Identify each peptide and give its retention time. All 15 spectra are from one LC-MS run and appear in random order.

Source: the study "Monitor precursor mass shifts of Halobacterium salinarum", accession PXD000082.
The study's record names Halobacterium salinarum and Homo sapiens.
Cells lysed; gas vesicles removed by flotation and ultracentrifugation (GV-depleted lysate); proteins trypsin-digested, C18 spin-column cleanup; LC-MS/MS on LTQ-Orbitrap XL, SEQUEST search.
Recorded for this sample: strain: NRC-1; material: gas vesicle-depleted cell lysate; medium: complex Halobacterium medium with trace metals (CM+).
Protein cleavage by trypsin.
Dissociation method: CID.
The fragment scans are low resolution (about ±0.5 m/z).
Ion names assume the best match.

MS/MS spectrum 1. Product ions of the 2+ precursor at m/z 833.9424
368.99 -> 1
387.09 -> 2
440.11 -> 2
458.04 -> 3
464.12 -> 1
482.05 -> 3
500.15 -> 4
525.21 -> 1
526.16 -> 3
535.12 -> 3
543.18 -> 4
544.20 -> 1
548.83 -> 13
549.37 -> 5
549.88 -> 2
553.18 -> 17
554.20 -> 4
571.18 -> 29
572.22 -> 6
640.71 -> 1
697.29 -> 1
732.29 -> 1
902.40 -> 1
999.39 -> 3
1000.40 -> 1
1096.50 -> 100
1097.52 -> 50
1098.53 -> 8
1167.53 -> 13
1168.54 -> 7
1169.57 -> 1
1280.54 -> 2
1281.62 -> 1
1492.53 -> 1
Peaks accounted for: 732.29: y6, 999.39: y9, 1096.50: y10, 548.83: y10^2, 1167.53: y11, 1280.54: y12, 387.09: b4, 500.15: b5, 571.18: b6, 458.04: y4-NH3, 482.05: b5-H2O, 553.18: b6-H2O, 543.18: a6, 572.22: b6+i, 1000.40: y9+i, 1097.52: y10+i, 1168.54: y11+i, 1281.62: y12+i
Matches:
1. SGEILAPPGLQETAQR (0.99)
Retention time: 26.9 min

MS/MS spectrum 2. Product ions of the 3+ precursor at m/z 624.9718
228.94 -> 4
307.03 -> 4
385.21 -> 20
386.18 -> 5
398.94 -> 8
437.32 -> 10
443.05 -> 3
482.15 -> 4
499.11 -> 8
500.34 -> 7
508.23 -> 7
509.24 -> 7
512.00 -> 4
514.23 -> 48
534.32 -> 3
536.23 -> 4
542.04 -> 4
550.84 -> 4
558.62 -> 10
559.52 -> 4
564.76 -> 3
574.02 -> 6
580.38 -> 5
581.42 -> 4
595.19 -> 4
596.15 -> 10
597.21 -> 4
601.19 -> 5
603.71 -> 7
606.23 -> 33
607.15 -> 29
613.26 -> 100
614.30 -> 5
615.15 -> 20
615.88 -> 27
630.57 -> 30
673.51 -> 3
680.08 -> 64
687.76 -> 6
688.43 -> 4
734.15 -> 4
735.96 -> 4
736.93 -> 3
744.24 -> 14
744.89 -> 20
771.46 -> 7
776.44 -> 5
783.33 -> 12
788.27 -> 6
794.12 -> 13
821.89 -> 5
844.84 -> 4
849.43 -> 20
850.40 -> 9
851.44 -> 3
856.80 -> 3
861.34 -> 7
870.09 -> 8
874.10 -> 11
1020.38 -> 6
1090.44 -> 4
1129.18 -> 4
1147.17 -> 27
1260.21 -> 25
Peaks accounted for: 385.21: y3, 514.23: y4, 613.26: y5, 783.33: y7, 564.76: y10^2, 687.76: y12^2, 744.24: y13^2, 794.12: y14^2, 499.11: b5, 874.10: b8, 437.32: b8^2, 1090.44: b10, 1147.17: b11, 1260.21: b12, 680.08: b13^2, 595.19: y5-H2O, 482.15: b5-NH3, 596.15: b6-H2O or y5-NH3, 630.57: b12^2 or y11^2
Matches:
1. NGDVIDMESEGIVEPLR (0.99)
Retention time: 35.4 min

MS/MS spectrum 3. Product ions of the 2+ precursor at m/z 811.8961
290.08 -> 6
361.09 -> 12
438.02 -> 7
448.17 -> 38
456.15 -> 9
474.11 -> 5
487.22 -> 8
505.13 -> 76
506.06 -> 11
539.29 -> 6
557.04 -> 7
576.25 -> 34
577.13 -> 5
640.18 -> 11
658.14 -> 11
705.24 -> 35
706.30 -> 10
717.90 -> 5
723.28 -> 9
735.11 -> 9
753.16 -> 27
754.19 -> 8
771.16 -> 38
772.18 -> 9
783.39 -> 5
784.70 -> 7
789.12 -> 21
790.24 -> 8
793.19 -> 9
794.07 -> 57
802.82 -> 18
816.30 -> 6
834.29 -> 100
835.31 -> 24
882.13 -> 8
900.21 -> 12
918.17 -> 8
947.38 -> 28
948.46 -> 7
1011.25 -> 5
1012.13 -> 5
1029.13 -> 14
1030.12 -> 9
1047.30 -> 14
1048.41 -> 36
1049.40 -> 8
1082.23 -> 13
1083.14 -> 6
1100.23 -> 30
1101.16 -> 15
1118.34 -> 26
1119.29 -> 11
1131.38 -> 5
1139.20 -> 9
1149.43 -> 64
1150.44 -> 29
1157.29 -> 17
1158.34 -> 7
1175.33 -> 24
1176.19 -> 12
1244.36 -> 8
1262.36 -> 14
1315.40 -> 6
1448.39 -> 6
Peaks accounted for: 290.08: y2, 448.17: y4, 505.13: y5, 576.25: y6, 705.24: y7, 834.29: y8, 947.38: y9, 1048.41: y10, 1149.43: y11, 717.90: y14^2, 789.12: b8, 918.17: b9, 1047.30: b10, 1118.34: b11, 1175.33: b12, 1448.39: b15, 487.22: y5-H2O, 816.30: y8-H2O, 1131.38: y11-H2O, 456.15: b5-H2O, 557.04: b6-H2O, 658.14: b7-H2O, 1315.40: b14-H2O, 361.09: y3 or b4, 1262.36: y12 or b13, 802.82: p-H2O^2, 506.06: y5+i, 577.13: y6+i, 706.30: y7+i, 790.24: b8+i, 835.31: y8+i, 948.46: y9+i, 1049.40: y10+i, 1119.29: b11+i, 1150.44: y11+i, 1176.19: b12+i
Matches:
1. STATITTIEEAGSADR (0.99)
Retention time: 24.2 min

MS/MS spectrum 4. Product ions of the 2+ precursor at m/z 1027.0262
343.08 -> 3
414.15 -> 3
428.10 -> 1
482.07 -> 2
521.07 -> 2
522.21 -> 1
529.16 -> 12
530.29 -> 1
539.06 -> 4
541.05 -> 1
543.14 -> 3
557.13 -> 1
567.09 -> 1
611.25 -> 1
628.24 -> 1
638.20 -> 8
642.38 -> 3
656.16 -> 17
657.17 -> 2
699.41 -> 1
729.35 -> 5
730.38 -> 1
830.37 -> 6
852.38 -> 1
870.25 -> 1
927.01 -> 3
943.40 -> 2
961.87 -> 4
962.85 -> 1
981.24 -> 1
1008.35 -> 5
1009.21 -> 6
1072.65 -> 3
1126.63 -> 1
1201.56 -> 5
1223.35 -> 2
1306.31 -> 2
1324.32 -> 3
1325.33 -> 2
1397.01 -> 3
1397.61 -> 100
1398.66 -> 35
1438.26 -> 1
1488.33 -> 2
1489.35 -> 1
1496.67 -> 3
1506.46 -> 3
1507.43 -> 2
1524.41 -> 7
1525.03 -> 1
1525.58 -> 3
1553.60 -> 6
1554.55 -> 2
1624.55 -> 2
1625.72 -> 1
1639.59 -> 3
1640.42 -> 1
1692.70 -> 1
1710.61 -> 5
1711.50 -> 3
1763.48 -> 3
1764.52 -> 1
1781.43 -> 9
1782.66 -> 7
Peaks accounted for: 343.08: y3, 414.15: y4, 529.16: y5, 642.38: y6, 729.35: y7, 830.37: y8, 1201.56: y11, 1397.61: y13, 1553.60: y15, 927.01: y18^2, 656.16: b7, 1223.35: b12, 1324.32: b13, 1639.59: b16, 1710.61: b17, 1781.43: b18, 539.06: b6-H2O, 638.20: b7-H2O, 1506.46: b15-H2O, 530.29: y5+i, 657.17: b7+i, 730.38: y7+i, 1325.33: b13+i, 1398.66: y13+i, 1507.43: b15-H2O+i, 1554.55: y15+i, 1640.42: b16+i, 1711.50: b17+i
Matches:
1. EALDAGVPVEEITSIDAAPR (0.99)
Retention time: 37.5 min

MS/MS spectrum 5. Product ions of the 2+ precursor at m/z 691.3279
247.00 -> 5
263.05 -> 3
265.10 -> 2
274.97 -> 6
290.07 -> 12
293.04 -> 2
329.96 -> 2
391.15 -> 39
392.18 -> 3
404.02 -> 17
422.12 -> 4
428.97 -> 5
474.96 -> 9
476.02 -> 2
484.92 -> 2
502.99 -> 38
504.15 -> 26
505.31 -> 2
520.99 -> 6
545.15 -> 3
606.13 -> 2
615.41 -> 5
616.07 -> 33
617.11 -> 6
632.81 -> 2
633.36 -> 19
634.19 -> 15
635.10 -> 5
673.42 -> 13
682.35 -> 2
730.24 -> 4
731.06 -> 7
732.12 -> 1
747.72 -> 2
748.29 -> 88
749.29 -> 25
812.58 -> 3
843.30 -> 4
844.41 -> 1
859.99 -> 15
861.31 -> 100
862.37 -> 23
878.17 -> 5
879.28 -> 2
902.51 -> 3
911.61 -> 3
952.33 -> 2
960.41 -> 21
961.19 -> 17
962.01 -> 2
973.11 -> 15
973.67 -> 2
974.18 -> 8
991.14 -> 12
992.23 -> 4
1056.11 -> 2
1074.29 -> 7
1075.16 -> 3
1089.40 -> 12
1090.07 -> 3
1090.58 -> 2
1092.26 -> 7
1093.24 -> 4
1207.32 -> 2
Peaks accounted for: 290.07: y2, 391.15: y3, 633.36: y5, 748.29: y6, 861.31: y7, 960.41: y8, 1089.40: y9, 545.15: y9^2, 293.04: b2, 422.12: b3, 520.99: b4, 878.17: b7, 991.14: b8, 1092.26: b9, 730.24: y6-H2O, 843.30: y7-H2O, 274.97: b2-H2O, 404.02: b3-H2O, 502.99: b4-H2O, 1074.29: b9-H2O, 265.10: a2, 616.07: b5-H2O or y5-NH3, 682.35: p-H2O^2, 392.18: y3+i, 862.37: y7+i, 879.28: b7+i, 992.23: b8+i, 1075.16: b9-H2O+i, 1093.24: b9+i
Matches:
1. EYEVLDEITDR (0.99)
Retention time: 33.7 min

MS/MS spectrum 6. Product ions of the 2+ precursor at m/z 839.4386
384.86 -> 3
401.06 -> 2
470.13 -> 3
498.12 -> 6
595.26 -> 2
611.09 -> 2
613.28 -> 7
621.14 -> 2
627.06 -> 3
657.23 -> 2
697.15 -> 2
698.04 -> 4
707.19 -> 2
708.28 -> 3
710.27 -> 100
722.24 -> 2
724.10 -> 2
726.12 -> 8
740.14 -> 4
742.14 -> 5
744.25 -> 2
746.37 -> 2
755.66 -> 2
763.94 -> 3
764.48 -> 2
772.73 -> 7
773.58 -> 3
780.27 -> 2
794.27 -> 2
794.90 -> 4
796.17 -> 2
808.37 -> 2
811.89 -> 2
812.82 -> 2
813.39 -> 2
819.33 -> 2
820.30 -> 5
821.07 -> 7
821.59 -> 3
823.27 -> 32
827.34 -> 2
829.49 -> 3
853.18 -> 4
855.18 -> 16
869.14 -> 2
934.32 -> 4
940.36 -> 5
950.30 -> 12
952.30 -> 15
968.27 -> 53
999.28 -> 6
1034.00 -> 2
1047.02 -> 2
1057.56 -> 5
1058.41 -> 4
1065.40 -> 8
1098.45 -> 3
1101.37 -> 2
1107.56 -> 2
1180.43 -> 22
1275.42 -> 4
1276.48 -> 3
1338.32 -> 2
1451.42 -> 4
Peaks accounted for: 710.27: y7, 823.27: y8, 952.30: y9, 1180.43: y11, 498.12: b5, 726.12: b7, 855.18: b8, 968.27: b9, 934.32: y9-H2O, 708.28: b7-H2O, 950.30: b9-H2O, 470.13: a5, 940.36: a9, 1065.40: y10 or b10
Matches:
1. ILDGVDLEIPSGEIHA (0.99)
Retention time: 39.9 min

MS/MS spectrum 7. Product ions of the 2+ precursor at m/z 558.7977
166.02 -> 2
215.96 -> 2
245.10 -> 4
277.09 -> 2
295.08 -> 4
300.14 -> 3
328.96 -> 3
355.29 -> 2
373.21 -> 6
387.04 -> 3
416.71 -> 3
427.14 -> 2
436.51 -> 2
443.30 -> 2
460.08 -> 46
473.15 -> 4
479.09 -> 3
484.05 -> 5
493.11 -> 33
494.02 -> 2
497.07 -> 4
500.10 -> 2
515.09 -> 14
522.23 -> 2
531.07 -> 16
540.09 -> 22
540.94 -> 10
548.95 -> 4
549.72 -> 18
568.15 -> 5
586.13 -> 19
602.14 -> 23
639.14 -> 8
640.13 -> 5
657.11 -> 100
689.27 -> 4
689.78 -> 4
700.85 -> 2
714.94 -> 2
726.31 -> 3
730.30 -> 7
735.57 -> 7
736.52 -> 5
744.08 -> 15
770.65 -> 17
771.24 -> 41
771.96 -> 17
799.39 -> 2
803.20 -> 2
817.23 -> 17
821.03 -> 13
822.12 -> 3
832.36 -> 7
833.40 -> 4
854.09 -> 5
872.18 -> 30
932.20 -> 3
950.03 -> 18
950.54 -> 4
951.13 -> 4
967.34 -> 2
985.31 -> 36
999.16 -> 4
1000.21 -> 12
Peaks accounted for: 245.10: y2, 373.21: y3, 460.08: y4, 531.07: y5, 602.14: y6, 730.30: y7, 817.23: y8, 387.04: b4, 515.09: b5, 586.13: b6, 657.11: b7, 744.08: b8, 872.18: b9, 985.31: b10, 497.07: b5-H2O, 568.15: b6-H2O, 639.14: b7-H2O, 967.34: b10-H2O, 549.72: p-H2O^2
Matches:
1. DALSQAASQLL (0.99)
Retention time: 43.5 min

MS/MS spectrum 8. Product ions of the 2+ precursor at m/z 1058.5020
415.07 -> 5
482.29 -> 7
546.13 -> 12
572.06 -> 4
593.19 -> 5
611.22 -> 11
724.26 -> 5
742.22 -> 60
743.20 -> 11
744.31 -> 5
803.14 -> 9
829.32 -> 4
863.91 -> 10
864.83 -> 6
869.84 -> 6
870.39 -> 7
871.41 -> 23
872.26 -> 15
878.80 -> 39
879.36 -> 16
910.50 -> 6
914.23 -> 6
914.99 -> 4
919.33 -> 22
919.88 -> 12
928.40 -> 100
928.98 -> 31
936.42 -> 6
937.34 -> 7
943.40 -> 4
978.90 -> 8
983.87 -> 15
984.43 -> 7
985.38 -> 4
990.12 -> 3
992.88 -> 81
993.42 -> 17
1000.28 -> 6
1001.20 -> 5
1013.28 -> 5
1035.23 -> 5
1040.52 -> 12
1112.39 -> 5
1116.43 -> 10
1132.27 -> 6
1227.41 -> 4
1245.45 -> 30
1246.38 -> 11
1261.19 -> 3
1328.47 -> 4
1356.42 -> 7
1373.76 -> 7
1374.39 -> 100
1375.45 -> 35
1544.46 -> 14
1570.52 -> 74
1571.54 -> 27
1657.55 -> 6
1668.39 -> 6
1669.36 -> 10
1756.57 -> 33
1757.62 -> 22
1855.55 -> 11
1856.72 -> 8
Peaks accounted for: 546.13: y4, 742.22: y6, 871.41: y7, 1000.28: y8, 1544.46: y13, 1657.55: y14, 829.32: y14^2, 937.34: y16^2, 572.06: b5, 872.26: b8, 1116.43: b10, 1245.45: b11, 1374.39: b12, 1570.52: b14, 1756.57: b15, 878.80: b15^2, 1855.55: b16, 724.26: y6-H2O, 611.22: b6-H2O, 1227.41: b11-H2O, 1356.42: b12-H2O, 919.33: b16-H2O^2, 983.87: b17-H2O^2, 928.40: b16^2 or y16-H2O^2, 992.88: b17^2 or y17-H2O^2, 743.20: y6+i, 1246.38: b11+i, 1375.45: b12+i, 1571.54: b14+i, 1757.62: b15+i
Matches:
1. IETDIGDKEDEEPVWVEL (0.99)
Retention time: 43.2 min

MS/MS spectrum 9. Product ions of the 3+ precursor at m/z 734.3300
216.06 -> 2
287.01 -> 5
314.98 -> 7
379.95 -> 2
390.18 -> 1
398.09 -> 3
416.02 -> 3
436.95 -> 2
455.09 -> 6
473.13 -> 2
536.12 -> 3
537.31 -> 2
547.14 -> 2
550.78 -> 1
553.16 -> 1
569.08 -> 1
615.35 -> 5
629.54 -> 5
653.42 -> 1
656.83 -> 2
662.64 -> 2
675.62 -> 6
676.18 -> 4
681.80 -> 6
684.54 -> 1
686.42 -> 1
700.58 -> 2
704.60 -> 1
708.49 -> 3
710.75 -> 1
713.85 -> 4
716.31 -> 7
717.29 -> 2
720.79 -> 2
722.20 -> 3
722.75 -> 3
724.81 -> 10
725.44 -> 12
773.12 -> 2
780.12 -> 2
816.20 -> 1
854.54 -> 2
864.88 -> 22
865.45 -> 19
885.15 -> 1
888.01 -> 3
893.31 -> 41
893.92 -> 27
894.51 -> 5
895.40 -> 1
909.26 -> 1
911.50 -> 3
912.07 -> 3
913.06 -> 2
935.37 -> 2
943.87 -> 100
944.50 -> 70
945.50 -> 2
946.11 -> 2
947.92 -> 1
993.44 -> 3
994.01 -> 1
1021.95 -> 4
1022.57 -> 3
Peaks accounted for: 708.49: y12^2, 864.88: y15^2, 893.31: y16^2, 943.87: y17^2, 993.44: y18^2, 1021.95: y19^2, 314.98: b4, 416.02: b5
Matches:
1. TGGVTGPSELSDVEMDAEHNR (0.99)
Retention time: 26.9 min

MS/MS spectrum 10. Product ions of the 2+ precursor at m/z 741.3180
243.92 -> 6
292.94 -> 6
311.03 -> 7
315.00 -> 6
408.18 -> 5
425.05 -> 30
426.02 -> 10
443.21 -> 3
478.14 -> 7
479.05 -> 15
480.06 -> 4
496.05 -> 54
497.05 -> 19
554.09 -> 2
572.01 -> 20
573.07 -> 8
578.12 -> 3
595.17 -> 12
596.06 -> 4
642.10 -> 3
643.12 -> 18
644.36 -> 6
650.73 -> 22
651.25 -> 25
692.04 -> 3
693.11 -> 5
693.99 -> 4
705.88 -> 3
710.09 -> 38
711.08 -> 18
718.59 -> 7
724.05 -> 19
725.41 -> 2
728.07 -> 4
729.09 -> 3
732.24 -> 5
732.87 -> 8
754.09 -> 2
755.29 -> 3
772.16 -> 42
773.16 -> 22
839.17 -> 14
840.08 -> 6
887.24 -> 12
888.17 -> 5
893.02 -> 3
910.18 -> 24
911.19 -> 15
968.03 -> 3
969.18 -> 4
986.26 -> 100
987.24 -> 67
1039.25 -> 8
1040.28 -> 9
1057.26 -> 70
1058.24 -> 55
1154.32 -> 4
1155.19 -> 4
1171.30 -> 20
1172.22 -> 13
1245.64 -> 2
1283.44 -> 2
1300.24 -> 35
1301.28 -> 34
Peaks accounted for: 311.03: y2, 496.05: y4, 595.17: y5, 710.09: y6, 839.17: y7, 910.18: y8, 572.01: b5, 643.12: b6, 772.16: b7, 887.24: b8, 986.26: b9, 1057.26: b10, 1171.30: b11, 1300.24: b12, 292.94: y2-H2O, 479.05: y4-NH3, 578.12: y5-NH3, 692.04: y6-H2O, 693.11: y6-NH3, 554.09: b5-H2O, 754.09: b7-H2O, 1040.28: b10-NH3, 1283.44: b12-NH3, 425.05: y3 or b4-H2O, 732.24: p-H2O^2, 480.06: y4-NH3+i, 497.05: y4+i, 573.07: b5+i, 596.06: y5+i, 711.08: y6+i, 773.16: b7+i, 840.08: y7+i, 888.17: b8+i, 911.19: y8+i, 987.24: b9+i, 1058.24: b10+i, 1172.22: b11+i, 1301.28: b12+i
Matches:
1. IDVDEAEDVANEY (0.99)
Retention time: 31.8 min

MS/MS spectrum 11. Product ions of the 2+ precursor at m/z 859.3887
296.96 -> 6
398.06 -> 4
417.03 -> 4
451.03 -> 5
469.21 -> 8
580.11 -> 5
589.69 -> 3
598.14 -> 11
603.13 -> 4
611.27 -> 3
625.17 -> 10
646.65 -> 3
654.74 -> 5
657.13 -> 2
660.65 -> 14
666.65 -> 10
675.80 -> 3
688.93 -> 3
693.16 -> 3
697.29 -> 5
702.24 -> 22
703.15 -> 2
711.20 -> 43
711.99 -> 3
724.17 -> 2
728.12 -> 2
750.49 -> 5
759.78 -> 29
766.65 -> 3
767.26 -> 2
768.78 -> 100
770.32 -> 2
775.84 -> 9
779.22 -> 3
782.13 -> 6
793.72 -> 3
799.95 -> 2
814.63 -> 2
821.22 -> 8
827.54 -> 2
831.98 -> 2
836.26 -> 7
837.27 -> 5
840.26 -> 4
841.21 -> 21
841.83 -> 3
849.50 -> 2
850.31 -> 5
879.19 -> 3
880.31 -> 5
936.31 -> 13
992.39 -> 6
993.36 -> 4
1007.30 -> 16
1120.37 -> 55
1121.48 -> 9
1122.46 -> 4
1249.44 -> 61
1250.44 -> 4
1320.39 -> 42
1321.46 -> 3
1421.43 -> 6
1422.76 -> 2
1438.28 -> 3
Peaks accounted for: 296.96: y2, 398.06: y3, 598.14: y5, 711.20: y6, 782.13: y7, 603.13: b6, 821.22: b8, 936.31: b9, 1007.30: b10, 1120.37: b11, 1249.44: b12, 625.17: b12^2, 1320.39: b13, 660.65: b13^2, 768.78: b15^2, 451.03: y4-H2O, 580.11: y5-H2O, 693.16: y6-H2O, 879.19: y8-H2O, 702.24: b14-H2O^2, 759.78: b15-H2O^2, 469.21: y4 or b9^2, 850.31: p-H2O^2, 1121.48: b11+i, 1250.44: b12+i, 1321.46: b13+i
Matches:
1. AAHPPEFADALEATDY (0.99)
Retention time: 35.0 min

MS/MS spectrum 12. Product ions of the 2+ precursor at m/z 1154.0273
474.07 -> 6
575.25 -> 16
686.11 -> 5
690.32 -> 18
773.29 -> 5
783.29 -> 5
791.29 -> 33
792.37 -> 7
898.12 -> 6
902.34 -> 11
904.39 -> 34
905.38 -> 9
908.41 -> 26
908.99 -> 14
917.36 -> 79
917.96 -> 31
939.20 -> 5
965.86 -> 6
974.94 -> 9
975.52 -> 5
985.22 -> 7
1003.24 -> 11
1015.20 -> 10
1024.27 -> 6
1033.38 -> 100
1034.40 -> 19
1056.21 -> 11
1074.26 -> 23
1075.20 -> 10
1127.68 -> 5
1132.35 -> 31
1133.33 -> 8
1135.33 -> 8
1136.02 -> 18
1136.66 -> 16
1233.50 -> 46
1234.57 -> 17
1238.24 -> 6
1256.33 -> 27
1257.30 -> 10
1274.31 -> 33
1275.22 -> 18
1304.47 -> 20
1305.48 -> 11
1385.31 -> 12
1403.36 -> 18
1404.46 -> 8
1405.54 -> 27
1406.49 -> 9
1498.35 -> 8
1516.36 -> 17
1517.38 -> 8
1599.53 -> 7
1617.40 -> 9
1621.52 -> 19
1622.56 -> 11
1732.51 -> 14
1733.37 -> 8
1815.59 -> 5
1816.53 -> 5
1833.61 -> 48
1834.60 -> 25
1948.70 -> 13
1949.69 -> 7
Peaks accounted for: 575.25: y5, 690.32: y6, 791.29: y7, 904.39: y8, 1033.38: y9, 1132.35: y10, 1233.50: y11, 1304.47: y12, 1405.54: y13, 1621.52: y15, 1833.61: y17, 917.36: y17^2, 1948.70: y18, 974.94: y18^2, 1024.27: y19^2, 474.07: b5, 686.11: b7, 902.34: b9, 1003.24: b10, 1074.26: b11, 1274.31: b13, 1403.36: b14, 1516.36: b15, 1617.40: b16, 1732.51: b17, 1815.59: y17-H2O, 908.41: y17-H2O^2, 965.86: y18-H2O^2, 985.22: b10-H2O, 1056.21: b11-H2O, 1256.33: b13-H2O, 1385.31: b14-H2O, 1498.35: b15-H2O, 1599.53: b16-H2O, 1015.20: y9-H2O or y19-H2O^2, 792.37: y7+i, 905.38: y8+i, 1034.40: y9+i, 1075.20: b11+i, 1133.33: y10+i, 1234.57: y11+i, 1257.30: b13-H2O+i, 1275.22: b13+i, 1305.48: y12+i, 1404.46: b14+i, 1406.49: y13+i, 1517.38: b15+i, 1622.56: y15+i, 1733.37: b17+i, 1816.53: y17-H2O+i, 1834.60: y17+i, 1949.69: y18+i
Matches:
1. GSDVDPDSETATVELTDSNINK (0.99)
Retention time: 25.3 min

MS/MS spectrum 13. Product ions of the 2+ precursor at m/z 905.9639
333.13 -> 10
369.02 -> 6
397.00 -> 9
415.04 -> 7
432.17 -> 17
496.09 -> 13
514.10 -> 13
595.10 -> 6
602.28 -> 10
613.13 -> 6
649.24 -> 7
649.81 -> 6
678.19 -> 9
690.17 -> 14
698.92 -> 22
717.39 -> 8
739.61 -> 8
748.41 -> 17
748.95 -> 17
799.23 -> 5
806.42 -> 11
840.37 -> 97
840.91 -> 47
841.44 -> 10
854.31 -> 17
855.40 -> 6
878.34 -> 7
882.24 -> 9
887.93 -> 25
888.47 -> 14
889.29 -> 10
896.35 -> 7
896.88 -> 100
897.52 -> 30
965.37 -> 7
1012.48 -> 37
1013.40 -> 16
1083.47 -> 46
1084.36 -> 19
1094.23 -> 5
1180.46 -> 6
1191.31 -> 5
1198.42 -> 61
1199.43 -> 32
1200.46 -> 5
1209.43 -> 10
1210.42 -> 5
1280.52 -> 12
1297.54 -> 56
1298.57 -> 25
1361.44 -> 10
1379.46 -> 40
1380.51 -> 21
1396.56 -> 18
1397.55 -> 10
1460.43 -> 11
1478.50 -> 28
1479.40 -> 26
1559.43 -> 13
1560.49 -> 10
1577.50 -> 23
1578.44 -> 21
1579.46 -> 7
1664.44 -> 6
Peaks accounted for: 333.13: y3, 432.17: y4, 602.28: y6, 717.39: y7, 854.31: y8, 1012.48: y10, 1083.47: y11, 1198.42: y12, 1297.54: y13, 649.24: y13^2, 1396.56: y14, 698.92: y14^2, 748.41: y15^2, 415.04: b4, 514.10: b5, 613.13: b6, 799.23: b8, 1094.23: b11, 1209.43: b12, 1379.46: b14, 1478.50: b15, 1577.50: b16, 1180.46: y12-H2O, 397.00: b4-H2O, 496.09: b5-H2O, 595.10: b6-H2O, 882.24: b9-H2O, 1191.31: b12-H2O, 1361.44: b14-H2O, 1280.52: y13-NH3 or b13, 896.88: p-H2O^2, 855.40: y8+i, 1013.40: y10+i, 1084.36: y11+i, 1199.43: y12+i, 1210.42: b12+i, 1298.57: y13+i, 1380.51: b14+i, 1397.55: y14+i, 1479.40: b15+i, 1578.44: b16+i
Matches:
1. EADVVVDATGHDAVVVSK (0.99)
Retention time: 21.3 min

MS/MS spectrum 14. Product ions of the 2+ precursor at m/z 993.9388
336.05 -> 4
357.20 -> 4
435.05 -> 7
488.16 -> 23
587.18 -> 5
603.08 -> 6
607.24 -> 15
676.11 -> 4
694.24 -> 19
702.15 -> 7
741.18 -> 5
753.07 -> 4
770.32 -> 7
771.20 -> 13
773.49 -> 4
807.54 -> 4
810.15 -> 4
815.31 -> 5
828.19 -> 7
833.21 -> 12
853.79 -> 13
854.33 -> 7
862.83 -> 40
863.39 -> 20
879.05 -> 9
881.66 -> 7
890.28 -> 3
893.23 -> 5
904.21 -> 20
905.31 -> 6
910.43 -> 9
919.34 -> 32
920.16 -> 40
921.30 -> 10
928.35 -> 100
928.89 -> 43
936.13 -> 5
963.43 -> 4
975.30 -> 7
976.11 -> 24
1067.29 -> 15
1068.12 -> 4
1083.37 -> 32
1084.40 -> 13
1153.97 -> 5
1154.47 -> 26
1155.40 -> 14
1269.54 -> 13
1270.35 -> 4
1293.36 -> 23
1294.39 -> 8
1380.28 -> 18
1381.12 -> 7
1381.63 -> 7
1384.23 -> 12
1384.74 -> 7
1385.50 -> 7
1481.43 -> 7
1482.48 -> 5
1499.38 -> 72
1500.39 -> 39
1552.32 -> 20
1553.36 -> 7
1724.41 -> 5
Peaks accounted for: 488.16: y4, 603.08: y5, 833.21: y7, 904.21: y8, 1067.29: y9, 1293.36: y11, 1380.28: y12, 1552.32: y14, 336.05: b3, 435.05: b4, 607.24: b6, 694.24: b7, 920.16: b9, 1083.37: b10, 1154.47: b11, 1269.54: b12, 1384.23: b13, 1499.38: b14, 1724.41: b16, 862.83: b16^2, 928.35: b17^2, 815.31: y7-H2O, 676.11: b7-H2O, 1481.43: b14-H2O, 919.34: b17-H2O^2, 905.31: y8+i, 921.30: b9+i, 1068.12: y9+i, 1084.40: b10+i, 1155.40: b11+i, 1270.35: b12+i, 1294.39: y11+i, 1381.12: y12+i, 1482.48: b14-H2O+i, 1500.39: b14+i, 1553.36: y14+i
Matches:
1. VHVVGDSPEYADDDPQML (0.99)
Retention time: 28.9 min

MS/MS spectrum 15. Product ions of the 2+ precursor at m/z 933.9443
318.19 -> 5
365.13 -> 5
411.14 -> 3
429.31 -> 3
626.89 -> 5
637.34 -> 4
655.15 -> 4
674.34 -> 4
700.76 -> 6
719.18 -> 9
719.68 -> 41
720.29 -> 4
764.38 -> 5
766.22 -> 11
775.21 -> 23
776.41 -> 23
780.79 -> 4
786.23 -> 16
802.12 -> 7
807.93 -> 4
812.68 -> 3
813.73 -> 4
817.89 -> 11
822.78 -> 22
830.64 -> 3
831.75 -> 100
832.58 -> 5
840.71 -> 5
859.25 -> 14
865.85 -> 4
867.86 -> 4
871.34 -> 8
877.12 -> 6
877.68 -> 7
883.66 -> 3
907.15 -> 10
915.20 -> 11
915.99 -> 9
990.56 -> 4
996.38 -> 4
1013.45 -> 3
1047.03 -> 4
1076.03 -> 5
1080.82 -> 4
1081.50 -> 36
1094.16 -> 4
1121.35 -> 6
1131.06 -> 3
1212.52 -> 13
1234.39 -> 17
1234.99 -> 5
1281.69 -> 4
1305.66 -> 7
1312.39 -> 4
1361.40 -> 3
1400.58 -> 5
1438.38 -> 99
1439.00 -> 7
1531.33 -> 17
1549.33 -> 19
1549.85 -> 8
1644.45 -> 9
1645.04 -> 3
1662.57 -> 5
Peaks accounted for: 318.19: y2, 871.34: y7, 1081.50: y9, 1212.52: y10, 1438.38: y12, 719.68: y12^2, 776.41: y13^2, 655.15: b6, 786.23: b7, 996.38: b9, 775.21: b14^2, 411.14: b4-H2O, 637.34: b6-H2O, 1400.58: b13-H2O, 822.78: b15-H2O^2, 831.75: b15^2 or y14-H2O^2
Matches:
1. EGEIPEMPIHLDGMIW (0.99)
Retention time: 53.2 min